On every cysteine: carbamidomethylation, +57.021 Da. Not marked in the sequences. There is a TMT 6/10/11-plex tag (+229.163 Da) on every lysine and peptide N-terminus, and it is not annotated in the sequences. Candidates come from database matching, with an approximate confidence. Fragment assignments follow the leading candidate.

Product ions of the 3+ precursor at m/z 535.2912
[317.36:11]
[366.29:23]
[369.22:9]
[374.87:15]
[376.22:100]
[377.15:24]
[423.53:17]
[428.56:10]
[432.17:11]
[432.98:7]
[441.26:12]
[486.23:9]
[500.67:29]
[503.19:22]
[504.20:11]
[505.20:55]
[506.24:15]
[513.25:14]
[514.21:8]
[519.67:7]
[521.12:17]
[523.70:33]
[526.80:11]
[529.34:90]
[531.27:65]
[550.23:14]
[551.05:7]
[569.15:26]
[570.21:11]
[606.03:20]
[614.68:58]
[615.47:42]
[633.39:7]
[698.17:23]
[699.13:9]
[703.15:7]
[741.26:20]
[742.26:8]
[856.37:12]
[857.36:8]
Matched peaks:
376.22,y1 +K
505.20,y2 +E
633.39,y3 +Q
317.36,y3 2+
374.87,y4 2+ +D
531.27,b3 +DSV
741.26,b5 +PL
856.37,b6 +D
486.23,b7 2+ +D
550.23,b8 2+ +Q
614.68,b9 2+ +E
513.25,b3-H2O
503.19,a3
432.17,b2 or y5 2+
529.34,p-H2O 3+
377.15,y1 iso1
506.24,y2 iso1
742.26,b5 iso1
857.36,b6 iso1
Assignment: DSVPLDDQEK
Estimated confidence: 0.99
Explained intensity: 62%
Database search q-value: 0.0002
Protein match: GPI-anchor transamidase component PIGS (Pigs, Q6PD26)

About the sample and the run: In terms of species, the sample is from Mus musculus. Peptides were generated by digestion with trypsin. The fragmentation method was CID. Fragment tolerance: 0.5 m/z.